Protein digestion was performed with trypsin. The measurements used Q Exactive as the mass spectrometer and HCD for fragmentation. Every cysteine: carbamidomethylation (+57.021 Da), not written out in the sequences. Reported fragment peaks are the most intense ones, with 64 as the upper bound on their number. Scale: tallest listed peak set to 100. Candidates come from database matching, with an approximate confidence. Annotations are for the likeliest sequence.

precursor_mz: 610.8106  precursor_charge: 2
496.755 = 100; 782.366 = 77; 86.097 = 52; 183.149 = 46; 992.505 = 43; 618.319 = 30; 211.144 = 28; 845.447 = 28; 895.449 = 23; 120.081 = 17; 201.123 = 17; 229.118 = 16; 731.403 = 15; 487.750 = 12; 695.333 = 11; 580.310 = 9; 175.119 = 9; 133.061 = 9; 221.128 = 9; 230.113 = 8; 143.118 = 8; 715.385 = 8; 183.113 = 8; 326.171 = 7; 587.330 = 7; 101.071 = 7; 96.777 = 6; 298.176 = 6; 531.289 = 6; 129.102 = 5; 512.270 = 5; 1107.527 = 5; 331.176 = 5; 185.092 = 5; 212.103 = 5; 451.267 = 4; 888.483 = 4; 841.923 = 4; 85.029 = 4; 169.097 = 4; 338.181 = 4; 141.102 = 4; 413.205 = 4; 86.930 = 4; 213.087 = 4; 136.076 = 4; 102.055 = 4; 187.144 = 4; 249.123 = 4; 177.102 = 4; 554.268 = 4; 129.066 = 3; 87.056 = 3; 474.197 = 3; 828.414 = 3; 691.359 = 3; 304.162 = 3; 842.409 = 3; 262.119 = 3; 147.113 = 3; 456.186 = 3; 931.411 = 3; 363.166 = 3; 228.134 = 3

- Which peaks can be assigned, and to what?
  496.76 y8²⁺, 782.37 y6, 86.10 immonium L/I, 183.15 internal-PL-CO, 992.51 y8, 211.14 internal-PL, 895.45 y7, 201.12 a2, 229.12 b2, 487.75 y8-H2O²⁺, 695.33 y5, 580.31 y4, 175.12 y1, 326.17 b3, 298.18 a3, 1107.53 y9, 185.09 internal-DP-CO, 451.27 y3, 338.18 y2, 413.21 internal-DPLS, 213.09 internal-DP, 136.08 immonium Y, 102.06 immonium E, 554.27 y9²⁺

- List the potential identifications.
  IDPLSDELYR (high, 99%)

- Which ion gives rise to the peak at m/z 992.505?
  Identity of m/z 992.505: y8 - the last 8 residues (PLSDELYR), charge 1+.

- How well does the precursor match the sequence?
  The deviation from the calculated m/z of 610.8115 is -1.5 ppm.